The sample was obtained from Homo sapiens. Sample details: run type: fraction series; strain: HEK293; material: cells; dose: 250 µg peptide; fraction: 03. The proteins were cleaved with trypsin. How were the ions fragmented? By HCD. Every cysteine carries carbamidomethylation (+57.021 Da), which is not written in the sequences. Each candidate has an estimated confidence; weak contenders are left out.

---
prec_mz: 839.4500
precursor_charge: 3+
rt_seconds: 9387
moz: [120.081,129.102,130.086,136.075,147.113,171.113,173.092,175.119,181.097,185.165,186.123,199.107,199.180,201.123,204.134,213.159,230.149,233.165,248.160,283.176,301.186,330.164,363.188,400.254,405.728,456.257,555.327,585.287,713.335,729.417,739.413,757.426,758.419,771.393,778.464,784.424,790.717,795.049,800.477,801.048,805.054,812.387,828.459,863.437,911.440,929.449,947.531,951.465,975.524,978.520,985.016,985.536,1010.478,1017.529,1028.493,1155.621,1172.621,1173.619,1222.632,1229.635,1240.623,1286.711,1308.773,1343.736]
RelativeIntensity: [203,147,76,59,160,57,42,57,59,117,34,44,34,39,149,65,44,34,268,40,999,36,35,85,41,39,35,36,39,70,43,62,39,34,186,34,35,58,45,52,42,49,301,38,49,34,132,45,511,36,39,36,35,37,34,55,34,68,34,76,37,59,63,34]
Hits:
1) LRADVTTAFPTLGTDQVSELVPGK as its M+1 isotope (fairly high, 90%)
Formula: C111H183N29O37
Explained intensity: 71%
Bond coverage: 13 of 23
Organism: Homo sapiens
Neutral mass: 2515.328 Da (M+1 peak)
Interpreted peaks:
y3 301.186
b9 975.524
b8 828.459
immonium F 120.081
y1 147.113
y2 204.134
y1-H2O 129.102
a9 947.531
internal LV-CO 185.165
y4 400.254
y12 1229.635
y1-NH3 130.086
y7 729.417
b11 1173.619
internal LV 213.159
b7 757.426
b12 1286.711
internal PT-H2O 181.097
internal LG 171.113
b11-H2O 1155.621
internal PT 199.107
b7-H2O 739.413
internal TA 173.092
b8-H2O++ 405.728
y3-H2O 283.176
internal VT 201.123
b4 456.257
internal PTLGTD 585.287
internal SEL 330.164
b5 555.327
b13 1343.736
y2-H2O 186.123
b15-H2O++ 771.393
y11 1172.621